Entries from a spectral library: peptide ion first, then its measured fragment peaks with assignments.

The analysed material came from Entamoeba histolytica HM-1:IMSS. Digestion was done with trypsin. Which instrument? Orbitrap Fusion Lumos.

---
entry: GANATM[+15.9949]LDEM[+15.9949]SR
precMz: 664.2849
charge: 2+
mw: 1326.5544
peaks:
- [141.066, 7]
- [155.082, 7]
- [158.093, 25, "y1-NH3"]
- [175.119, 16, "y1"]
- [186.087, 30, "internal AN"]
- [198.087, 8]
- [214.053, 10]
- [225.098, 7, "b3-H2O"]
- [231.080, 7, "internal TM[+15.9949]-H2O"]
- [243.109, 100, "b3"]
- [244.213, 30]
- [249.090, 13, "internal TM[+15.9949]"]
- [249.160, 7]
- [261.157, 11]
- [262.151, 14, "y2"]
- [269.125, 24, "internal NAT-H2O"]
- [276.135, 8]
- [286.151, 21, "a4"]
- [287.135, 9, "internal NAT"]
- [314.146, 40, "b4"]
- [354.178, 7]
- [370.173, 11]
- [372.187, 11]
- [380.157, 12]
- [397.184, 8, "b5-H2O"]
- [398.165, 7, "b5-NH3"]
- [405.178, 9]
- [409.187, 17, "y3"]
- [415.193, 14, "b5"]
- [425.192, 8]
- [463.195, 9]
- [466.710, 9]
- [474.231, 24, "y4-CH4SO"]
- [475.717, 8, "y8-CH4SO++"]
- [502.230, 13]
- [507.716, 9, "y8++"]
- [534.229, 13, "y9-H2O++"]
- [538.229, 41, "y4"]
- [542.224, 10]
- [544.217, 8, "b6-H2O"]
- [550.741, 7]
- [552.277, 9]
- [559.744, 12]
- [589.259, 31, "y5-CH4SO"]
- [614.786, 18]
- [623.280, 15]
- [623.777, 16]
- [632.789, 7]
- [653.255, 86, "y5"]
- [702.340, 49, "y6-CH4SO"]
- [766.339, 100, "y6"]
- [785.377, 33]
- [849.376, 90, "y7-CH4SO"]
- [886.424, 52]
- [913.375, 67, "y7"]
- [932.414, 11]
- [950.423, 99, "y8-CH4SO"]
- [957.468, 19]
- [1003.449, 12]
- [1014.422, 68, "y8"]
- [1021.457, 32, "y9-CH4SO"]
- [1085.458, 26, "y9"]
- [1100.468, 7]
- [1135.504, 7, "y10-CH4SO"]
Estimated confidence: 0.99